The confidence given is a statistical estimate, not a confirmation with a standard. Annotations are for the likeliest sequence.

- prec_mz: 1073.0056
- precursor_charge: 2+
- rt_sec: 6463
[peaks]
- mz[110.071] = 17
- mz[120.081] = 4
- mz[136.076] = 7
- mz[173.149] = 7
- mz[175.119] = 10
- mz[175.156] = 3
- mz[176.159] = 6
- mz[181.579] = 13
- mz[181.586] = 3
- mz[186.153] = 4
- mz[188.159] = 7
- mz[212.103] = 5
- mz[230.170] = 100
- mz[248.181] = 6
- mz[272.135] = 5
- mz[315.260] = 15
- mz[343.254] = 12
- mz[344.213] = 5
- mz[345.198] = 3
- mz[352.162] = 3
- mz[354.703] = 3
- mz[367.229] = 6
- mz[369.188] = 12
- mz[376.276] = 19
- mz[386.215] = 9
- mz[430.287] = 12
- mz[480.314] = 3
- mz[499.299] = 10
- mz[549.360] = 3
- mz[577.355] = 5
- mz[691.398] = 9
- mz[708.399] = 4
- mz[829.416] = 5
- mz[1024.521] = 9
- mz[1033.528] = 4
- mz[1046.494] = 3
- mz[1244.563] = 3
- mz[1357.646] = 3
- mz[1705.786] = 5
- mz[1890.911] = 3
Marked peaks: {"y1 +R": 175.119, "y3 +PN": 386.215, "y4 +L": 499.299, "y7 +SNE": 829.416, "b1 +[TMT6plex]-I": 343.254, "b2 +S": 430.287, "b3 +F": 577.355, "b4 +N": 691.398, "y2-NH3": 272.135, "y3-NH3": 369.188, "a1": 315.260, "a3": 549.360, "immonium F": 120.081, "tag ion": 230.170}
Call: [TMT6plex]-ISFNLS[Phospho]ESESNELPNR
P(correct): 60%
Also possible: [TMT6plex]-ISFNLSES[Phospho]ESNELPNR, 35%
Protein: Amino acid transporter, putative (PF3D7_1231400, Q8I5A6) | Location: 1815-1830 | Species: Plasmodium falciparum | Precursor neutral mass: 2143.997 Da

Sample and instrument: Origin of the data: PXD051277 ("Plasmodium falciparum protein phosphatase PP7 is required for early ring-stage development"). Origin (species): Plasmodium falciparum 3D7. Sample conditions: strain: 3D7 DiCre PP7-HA:loxP; material: schizonts (saponin-lysed parasite pellet); medium: RPMI 1640 with Albumax II in human erythrocytes; extract: SMOAC phosphopeptide enrichment, basic reversed-phase fractionation; tmt channels: vehicle (DMSO) vs rapamycin-induced PP7 disruption, 5 each; fraction: fraction 4. Digestion was done with trypsin. How were the spectra acquired? On Orbitrap Eclipse, using HCD.